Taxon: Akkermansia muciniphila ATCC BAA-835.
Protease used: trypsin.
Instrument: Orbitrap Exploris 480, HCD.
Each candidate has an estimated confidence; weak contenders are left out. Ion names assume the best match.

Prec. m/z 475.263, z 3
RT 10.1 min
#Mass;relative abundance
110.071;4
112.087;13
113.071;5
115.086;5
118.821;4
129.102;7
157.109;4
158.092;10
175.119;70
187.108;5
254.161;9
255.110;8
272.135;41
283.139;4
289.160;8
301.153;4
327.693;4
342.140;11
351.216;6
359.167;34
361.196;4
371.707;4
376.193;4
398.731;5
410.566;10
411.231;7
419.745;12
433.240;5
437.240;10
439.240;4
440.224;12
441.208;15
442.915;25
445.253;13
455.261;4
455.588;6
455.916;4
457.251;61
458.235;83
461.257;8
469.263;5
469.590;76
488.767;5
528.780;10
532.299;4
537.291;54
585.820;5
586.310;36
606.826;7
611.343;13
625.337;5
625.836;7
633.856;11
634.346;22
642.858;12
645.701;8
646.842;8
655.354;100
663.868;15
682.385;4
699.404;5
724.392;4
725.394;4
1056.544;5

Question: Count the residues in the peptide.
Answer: 11 residues in total.

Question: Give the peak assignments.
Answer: 175.119 = y1 | 361.196 = y2 | 586.310 = y4 | 371.707 = y5²⁺ | 488.767 = y7²⁺ | 537.291 = y8²⁺ | 410.566 = y9³⁺ | 663.868 = y10²⁺ | 442.915 = y10³⁺ | 351.216 = b3 | 682.385 = b6 | 419.745 = b7²⁺ | 532.299 = b9²⁺ | 625.337 = b10²⁺ | 157.109 = y1-H2O | 158.092 = y1-NH3 | 725.394 = y5-NH3 | 1056.544 = y8-NH3 | 528.780 = y8-NH3²⁺ | 606.826 = y9-NH3²⁺ | 655.354 = y10-NH3²⁺ | 411.231 = b7-NH3²⁺ | 469.263 = prec-H2O³⁺ | 469.590 = prec-NH3³⁺ | 254.161 = internal-PR | 110.071 = immonium H | 112.087 = immonium R-NH3 | 625.836 = b10²⁺ iso1

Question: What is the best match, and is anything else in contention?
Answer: PPRPPHRPQWR
Confidence: 90%